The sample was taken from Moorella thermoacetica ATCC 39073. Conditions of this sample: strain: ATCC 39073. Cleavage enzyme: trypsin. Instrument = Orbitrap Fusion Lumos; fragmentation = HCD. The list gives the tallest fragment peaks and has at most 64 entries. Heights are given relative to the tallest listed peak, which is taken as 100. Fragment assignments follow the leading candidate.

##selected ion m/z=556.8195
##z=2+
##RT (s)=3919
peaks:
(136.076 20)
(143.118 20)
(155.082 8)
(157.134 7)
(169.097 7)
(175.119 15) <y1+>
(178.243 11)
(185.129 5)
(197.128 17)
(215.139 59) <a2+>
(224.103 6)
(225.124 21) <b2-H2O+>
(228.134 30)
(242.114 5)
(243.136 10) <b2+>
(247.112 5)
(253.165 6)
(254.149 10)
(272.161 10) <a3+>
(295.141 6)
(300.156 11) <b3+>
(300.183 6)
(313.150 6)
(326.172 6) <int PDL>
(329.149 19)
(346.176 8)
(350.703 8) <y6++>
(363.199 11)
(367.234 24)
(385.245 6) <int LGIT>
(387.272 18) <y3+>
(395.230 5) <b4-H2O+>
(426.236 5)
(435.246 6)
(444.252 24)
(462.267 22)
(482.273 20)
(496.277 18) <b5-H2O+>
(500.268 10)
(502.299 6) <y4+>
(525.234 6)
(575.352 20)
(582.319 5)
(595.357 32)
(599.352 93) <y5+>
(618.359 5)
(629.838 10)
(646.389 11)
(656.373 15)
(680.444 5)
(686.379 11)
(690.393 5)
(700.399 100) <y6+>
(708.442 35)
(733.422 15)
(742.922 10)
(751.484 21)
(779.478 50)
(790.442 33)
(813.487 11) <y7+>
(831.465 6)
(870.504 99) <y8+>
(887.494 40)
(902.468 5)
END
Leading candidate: ELGITPDLVR
Chance of being right: 0.99
Alternative assignments: none found
Modified residues: none
Elemental formula: C49H85N13O16
Calculated monoisotopic mass: 1111.6237 Da
Error: +0.6 ppm
Share of listed intensity explained: 43%
Measured neutral mass: 1111.624 Da
Order not fixed by the main ion series: E1-L2, L8-V9
Further peaks fit a co-eluting peptide: LRPDLLAPGSALVSTR (3+), giving y3+ 363.199, y4+ 462.267, b4+ 482.273, y5+ 575.352, b5+ 595.357, y6+ 646.389, b6+ 708.442, y7+ 733.422, b7+ 779.478, y8+ 790.442, y9+ 887.494